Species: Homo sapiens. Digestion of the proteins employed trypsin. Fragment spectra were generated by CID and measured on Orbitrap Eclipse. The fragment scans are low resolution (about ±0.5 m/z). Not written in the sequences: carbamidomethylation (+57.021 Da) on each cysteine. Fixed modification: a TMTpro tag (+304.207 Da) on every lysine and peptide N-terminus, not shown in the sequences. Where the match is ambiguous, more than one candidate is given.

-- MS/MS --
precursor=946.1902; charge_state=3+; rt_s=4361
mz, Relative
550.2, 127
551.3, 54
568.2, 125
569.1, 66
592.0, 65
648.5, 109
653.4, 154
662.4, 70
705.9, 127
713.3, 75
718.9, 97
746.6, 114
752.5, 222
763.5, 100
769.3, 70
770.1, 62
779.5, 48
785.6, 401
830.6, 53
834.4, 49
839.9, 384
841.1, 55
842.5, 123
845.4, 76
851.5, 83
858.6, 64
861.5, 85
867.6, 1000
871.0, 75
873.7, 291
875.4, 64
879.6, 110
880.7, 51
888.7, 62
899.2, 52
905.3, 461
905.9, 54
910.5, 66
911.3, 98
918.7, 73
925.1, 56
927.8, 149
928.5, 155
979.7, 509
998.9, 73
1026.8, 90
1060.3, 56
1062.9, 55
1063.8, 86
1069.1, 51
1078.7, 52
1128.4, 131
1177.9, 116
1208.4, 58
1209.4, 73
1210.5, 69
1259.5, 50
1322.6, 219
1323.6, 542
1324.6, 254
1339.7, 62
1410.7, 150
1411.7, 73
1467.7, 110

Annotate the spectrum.
979.7 [b12(2+)] | 785.6 [b16(3+)] | 839.9 [b17(3+)] | 873.7 [b18(3+)] | 752.5 [b15(3+)] | 653.4 [b12(3+)] | 1410.7 [b10] | 1128.4 [b15(2+)] | 705.9 [b10(2+)] | 1177.9 [b16(2+)] | 879.6 [y8] | 648.5 [b9(2+)] | 763.5 [b11(2+)] | 911.3 [b19(3+)] | 861.5 [y8-H2O] | 1411.7 [b10 isotope] | 592.0 [b8(2+)] | 1078.7 [b14(2+)] | 880.7 [y8 isotope]

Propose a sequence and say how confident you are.
VENHGLVELDDKPTVVYTIS
Probability correct: 0.99
Next best: none close

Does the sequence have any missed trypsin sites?
No missed cleavages.

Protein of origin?
Interphotoreceptor matrix proteoglycan 2 (IMPG2, Q9BZV3), residues 333 to 352.